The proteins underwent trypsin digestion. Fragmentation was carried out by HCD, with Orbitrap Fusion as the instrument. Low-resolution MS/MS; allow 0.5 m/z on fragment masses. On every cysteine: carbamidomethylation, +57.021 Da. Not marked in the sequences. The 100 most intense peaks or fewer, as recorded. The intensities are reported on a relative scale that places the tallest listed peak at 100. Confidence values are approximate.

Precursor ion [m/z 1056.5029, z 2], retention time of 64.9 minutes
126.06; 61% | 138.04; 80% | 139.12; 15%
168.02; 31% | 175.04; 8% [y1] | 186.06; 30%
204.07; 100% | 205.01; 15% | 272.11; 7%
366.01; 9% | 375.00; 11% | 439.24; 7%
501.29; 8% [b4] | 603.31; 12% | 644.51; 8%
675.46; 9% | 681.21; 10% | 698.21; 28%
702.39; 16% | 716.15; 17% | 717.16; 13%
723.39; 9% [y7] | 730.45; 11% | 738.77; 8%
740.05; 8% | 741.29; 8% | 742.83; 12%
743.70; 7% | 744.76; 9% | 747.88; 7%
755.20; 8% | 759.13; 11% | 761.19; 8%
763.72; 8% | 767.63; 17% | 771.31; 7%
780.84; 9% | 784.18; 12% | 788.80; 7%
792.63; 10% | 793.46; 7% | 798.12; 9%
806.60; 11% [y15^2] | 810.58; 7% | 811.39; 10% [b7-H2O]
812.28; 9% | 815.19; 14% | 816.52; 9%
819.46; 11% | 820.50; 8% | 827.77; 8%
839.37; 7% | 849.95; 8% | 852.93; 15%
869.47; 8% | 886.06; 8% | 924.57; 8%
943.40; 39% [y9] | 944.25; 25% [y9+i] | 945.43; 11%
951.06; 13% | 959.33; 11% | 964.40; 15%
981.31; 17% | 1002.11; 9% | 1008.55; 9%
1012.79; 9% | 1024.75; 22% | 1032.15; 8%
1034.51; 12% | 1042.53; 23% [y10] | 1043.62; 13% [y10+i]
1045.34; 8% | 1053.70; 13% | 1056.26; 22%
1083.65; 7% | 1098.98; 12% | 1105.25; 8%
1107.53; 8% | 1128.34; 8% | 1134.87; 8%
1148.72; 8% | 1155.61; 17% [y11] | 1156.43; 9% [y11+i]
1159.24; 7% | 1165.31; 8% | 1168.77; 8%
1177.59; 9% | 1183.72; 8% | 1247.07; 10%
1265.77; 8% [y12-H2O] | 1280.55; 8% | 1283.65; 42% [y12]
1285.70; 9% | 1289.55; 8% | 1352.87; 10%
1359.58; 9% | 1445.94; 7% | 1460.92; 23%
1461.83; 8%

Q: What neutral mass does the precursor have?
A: (m/z − 1.00728) × 2 = 2110.991 Da.

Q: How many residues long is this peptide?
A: Residue count: 19.

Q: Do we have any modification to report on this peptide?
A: Reportable modification: yes; cyclisation to pyroglutamate on the N-terminus.

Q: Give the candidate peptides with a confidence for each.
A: [Gln->pyro-Glu]-QFNQNTIQIVGYTDSTGSR
Assignment confidence: 99%

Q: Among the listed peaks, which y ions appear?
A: y1, y7, y9, y10, y11, y12 and y15.

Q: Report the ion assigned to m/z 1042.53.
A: m/z 1042.53 represents y10, namely the last 10 residues (VGYTDSTGSR), charge 1+.

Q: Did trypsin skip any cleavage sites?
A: No, none.